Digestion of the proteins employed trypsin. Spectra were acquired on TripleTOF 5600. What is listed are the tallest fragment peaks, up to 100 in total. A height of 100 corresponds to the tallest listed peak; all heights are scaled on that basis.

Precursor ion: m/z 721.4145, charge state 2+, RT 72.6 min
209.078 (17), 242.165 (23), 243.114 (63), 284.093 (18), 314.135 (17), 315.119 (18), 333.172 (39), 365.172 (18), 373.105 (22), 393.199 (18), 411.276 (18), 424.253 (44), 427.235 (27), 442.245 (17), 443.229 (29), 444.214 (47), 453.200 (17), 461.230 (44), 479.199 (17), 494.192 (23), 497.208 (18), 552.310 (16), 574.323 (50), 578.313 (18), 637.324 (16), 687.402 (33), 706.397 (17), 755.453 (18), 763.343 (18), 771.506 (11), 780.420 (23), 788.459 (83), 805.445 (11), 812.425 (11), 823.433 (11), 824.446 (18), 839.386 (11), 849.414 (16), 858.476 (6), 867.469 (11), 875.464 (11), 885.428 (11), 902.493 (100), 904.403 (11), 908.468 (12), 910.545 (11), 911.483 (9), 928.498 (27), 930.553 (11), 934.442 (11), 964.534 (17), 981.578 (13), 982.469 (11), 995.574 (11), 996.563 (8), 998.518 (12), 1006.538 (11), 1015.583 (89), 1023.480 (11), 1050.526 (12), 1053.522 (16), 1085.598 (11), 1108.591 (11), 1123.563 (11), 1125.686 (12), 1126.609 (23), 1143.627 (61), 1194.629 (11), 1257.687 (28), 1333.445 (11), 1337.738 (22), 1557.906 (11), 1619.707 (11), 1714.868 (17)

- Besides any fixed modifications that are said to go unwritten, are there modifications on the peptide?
  The answer is no.

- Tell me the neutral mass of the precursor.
  That works out to 1440.814 Da: (m/z − 1.00728) × 2.

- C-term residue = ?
  The residue is lysine (K).

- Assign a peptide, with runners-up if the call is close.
  ALNQLNTLIQEGK
Probability: 99%

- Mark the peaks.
  y3 (333.172), b4 (427.235), y4-H2O (443.229), y4-NH3 (444.214), y4 (461.230), y5 (574.323), b6-NH3 (637.324), y6 (687.402), y7 (788.459), y8 (902.493), b9-NH3 (964.534), b9 (981.578), y9 (1015.583), y10-NH3 (1126.609), y10 (1143.627), y11 (1257.687)

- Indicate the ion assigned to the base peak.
  At m/z 902.493 the ion is y8, which denotes the last 8 residues (NTLIQEGK), charge 1+.

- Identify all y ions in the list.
  y3, y4, y5, y6, y7, y8, y9, y10 and y11.

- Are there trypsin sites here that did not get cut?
  None were missed.

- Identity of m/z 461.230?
  The peak at m/z 461.230 comes from y4, that is, the last 4 residues (QEGK), charge 1+.